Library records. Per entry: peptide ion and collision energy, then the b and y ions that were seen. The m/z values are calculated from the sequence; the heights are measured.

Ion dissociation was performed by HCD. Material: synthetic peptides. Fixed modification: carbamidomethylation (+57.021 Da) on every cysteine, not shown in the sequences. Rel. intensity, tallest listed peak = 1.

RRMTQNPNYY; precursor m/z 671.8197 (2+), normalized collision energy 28
(182.0812,0.05)(y1) (313.2095,0.12)(b2) (345.1445,0.19)(y2)
(394.2032,0.24)(b6 2+) (442.7296,0.07)(b7 2+) (444.2500,0.06)(b3)
(499.7511,0.65)(b8 2+) (556.2402,0.45)(y4) (581.2827,1.00)(b9 2+)
(670.2831,0.09)(y5) (673.3563,0.10)(b5) (787.3992,0.24)(b6)
(998.4949,0.12)(b8)

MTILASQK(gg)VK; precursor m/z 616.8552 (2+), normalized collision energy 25
(147.1128,0.13)(y1) (233.0954,0.24)(b2) (246.1812,0.05)(y2)
(346.1795,0.27)(b3) (444.2691,0.06)(y7 2+) (459.2636,0.14)(b4)
(488.3191,0.07)(y3) (500.8111,0.24)(y8 2+) (530.3007,0.07)(b5)
(551.3350,0.09)(y9 2+) (703.4097,0.57)(y5) (774.4468,1.00)(y6)
(887.5309,0.76)(y7) (987.5292,0.02)(b8) (1000.6149,0.31)(y8)
(1086.5975,0.08)(b9) (1101.6626,0.08)(y9)

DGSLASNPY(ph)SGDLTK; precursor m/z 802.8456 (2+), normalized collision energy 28
(147.1128,0.02)(y1) (173.0557,0.01)(b2) (248.1605,0.03)(y2)
(260.0877,0.19)(b3) (361.2445,0.02)(y3) (373.1718,0.07)(b4)
(444.2089,0.10)(b5) (476.2715,0.01)(y4) (480.7073,0.10)(y8 2+)
(531.2409,0.04)(b6) (533.2930,0.05)(y5) (537.7288,0.04)(y9 2+)
(581.2448,0.01)(y10 2+) (616.7634,0.03)(y11 2+) (620.3250,0.08)(y6)
(645.2839,0.03)(b7) (673.3054,0.02)(y12 2+) (863.3546,0.05)(y7)
(960.4074,1.00)(y8) (1074.4503,0.25)(y9) (1161.4824,0.50)(y10)
(1232.5195,0.27)(y11) (1345.6035,0.01)(y12)

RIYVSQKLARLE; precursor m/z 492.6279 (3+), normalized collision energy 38
(148.0604,0.06)(y1) (261.1445,0.08)(y2) (270.1924,0.18)(b2)
(310.1818,0.02)(b5 2+) (365.2345,0.06)(y6 2+) (374.2110,0.02)(b6 2+)
(417.2456,0.10)(y3) (433.2558,0.58)(b3) (438.2585,0.01)(b7 2+)
(472.7798,0.02)(y8 2+) (488.2827,0.70)(y4) (494.8005,0.07)(b8 2+)
(532.3242,0.37)(b4) (601.3668,1.00)(y5) (608.3697,0.01)(b10 2+)
(619.3562,0.25)(b5) (729.4617,0.26)(y6) (747.4148,0.15)(b6)
(857.5203,0.04)(y7) (875.5098,0.03)(b7) (944.5524,0.04)(y8)